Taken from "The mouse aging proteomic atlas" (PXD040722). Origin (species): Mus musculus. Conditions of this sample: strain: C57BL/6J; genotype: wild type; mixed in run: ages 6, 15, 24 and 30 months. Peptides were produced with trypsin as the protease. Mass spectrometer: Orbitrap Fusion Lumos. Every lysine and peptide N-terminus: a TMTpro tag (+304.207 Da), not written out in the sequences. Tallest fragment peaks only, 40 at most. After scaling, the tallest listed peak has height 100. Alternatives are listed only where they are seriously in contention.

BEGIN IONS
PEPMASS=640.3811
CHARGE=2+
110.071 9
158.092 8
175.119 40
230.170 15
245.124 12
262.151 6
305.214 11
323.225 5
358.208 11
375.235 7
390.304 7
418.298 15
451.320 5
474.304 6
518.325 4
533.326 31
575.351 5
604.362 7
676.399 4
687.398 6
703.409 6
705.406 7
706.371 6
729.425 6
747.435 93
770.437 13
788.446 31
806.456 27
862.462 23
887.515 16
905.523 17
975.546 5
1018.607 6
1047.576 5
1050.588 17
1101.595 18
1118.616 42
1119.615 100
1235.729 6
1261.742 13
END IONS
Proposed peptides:
- LDATTVLSR | 0.99
Modified residues: only the fixed ones
Formula: C49[13C]7H99N13[15N]2O18
Theoretical neutral mass: 1278.7468 Da
Error: +0.7 ppm
Cleavages seen: 8 of 8
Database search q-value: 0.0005
Protein: ATP synthase F(1) complex catalytic subunit beta, mitochondrial (Atp5f1b, P56480)
Peptide ends: one end was not made by the enzyme
Labelled peaks: y1 at 175.119; y2 at 262.151; y3 at 375.235; y4 at 474.304; y5 at 575.351; y6 at 676.399; y7 at 747.435; y8 at 862.462; b1 at 418.298; b2 at 533.326; b3 at 604.362; b4 at 705.406; b5 at 806.456; b6 at 905.523; b7 at 1018.607; y1-NH3 at 158.092; y2-NH3 at 245.124; y3-NH3 at 358.208; y7-H2O at 729.425; b4-H2O at 687.398; b5-H2O at 788.446; b6-H2O at 887.515; a1 at 390.304; tag ion at 305.214